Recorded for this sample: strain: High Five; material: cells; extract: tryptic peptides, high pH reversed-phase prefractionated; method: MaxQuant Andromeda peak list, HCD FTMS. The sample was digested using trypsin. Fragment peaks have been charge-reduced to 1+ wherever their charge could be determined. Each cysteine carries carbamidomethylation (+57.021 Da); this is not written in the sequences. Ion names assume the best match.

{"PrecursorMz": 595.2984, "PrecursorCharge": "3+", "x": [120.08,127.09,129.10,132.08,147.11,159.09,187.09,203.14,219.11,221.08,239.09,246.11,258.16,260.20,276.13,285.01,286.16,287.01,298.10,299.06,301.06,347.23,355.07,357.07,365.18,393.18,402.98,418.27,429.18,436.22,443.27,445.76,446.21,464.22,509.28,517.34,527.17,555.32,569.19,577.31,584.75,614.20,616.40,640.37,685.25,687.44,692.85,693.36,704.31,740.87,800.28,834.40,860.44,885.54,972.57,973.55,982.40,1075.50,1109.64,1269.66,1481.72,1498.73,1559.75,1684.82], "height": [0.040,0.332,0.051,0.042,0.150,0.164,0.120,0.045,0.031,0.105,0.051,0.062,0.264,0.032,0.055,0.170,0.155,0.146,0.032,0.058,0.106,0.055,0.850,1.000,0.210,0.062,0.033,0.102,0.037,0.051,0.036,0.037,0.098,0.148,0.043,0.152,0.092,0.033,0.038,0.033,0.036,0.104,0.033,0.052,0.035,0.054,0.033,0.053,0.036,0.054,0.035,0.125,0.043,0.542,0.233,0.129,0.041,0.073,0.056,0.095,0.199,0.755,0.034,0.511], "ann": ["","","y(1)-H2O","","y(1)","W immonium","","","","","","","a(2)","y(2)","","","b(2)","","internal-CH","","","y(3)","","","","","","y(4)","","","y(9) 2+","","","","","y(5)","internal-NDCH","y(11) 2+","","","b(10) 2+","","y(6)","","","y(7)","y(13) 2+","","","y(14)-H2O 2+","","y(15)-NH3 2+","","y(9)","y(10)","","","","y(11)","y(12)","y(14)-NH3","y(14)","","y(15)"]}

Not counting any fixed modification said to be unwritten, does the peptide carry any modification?
No modifications to list.

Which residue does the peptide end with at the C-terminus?
Lysine, i.e. K.

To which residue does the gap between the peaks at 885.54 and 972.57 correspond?
The gap amounts to 87.03; the matching residue is serine (S) at residue mass 87.03.

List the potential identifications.
VWNDCHSPTAVVASLK
Chance of being right: 99%
Runners-up: n/a

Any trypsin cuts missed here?
Count: 0.

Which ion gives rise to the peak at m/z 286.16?
Peak at m/z 286.16, assigned b(2): the first 2 residues (VW), charge 1+.

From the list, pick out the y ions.
y1, y2, y3, y4, y5, y6, y7, y9, y10, y11, y12, y13, y14 and y15.

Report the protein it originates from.
Aldo-keto reductase AKR2E4-like (LOC113502911, A0A7E5WIE6, Trichoplusia ni), residues 84 to 99.